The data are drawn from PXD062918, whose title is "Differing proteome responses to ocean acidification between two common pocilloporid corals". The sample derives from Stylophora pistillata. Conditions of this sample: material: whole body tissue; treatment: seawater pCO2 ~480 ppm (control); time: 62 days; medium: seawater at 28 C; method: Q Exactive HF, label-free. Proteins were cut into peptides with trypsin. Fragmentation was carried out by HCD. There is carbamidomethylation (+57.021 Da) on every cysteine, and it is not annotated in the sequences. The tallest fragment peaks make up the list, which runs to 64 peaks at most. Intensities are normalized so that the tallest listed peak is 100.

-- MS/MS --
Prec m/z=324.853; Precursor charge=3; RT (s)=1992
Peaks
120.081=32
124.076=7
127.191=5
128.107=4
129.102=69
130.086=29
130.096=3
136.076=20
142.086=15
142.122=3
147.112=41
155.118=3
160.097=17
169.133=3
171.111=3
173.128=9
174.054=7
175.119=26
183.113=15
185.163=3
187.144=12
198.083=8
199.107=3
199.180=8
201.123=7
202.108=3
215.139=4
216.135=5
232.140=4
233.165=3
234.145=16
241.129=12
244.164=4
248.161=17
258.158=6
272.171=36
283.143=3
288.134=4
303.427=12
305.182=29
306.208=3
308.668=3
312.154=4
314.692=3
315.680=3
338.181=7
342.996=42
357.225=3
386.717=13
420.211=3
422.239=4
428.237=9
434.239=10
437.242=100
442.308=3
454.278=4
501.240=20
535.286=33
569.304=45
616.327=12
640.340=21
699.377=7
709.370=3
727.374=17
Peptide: VTRPVDASK
Confidence in the match: almost certain
Lower-ranked matches: none
Modifications: none | Explained intensity: 42% | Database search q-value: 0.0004
Explained peaks:
- 437.242: y8²⁺
- 129.102: y1-H2O
- 147.112: y1
- 130.086: y1-NH3
- 305.182: y3
- 234.145: y2
- 183.113: b2-H2O
- 386.717: y7²⁺
- 616.327: y6
- 173.128: a2
- 428.237: y8-H2O²⁺
- 201.123: b2
- 216.135: y2-H2O
- 312.154: int(PVD)
- 454.278: b4
- 420.211: y4
- 357.225: b3
- 308.668: y6²⁺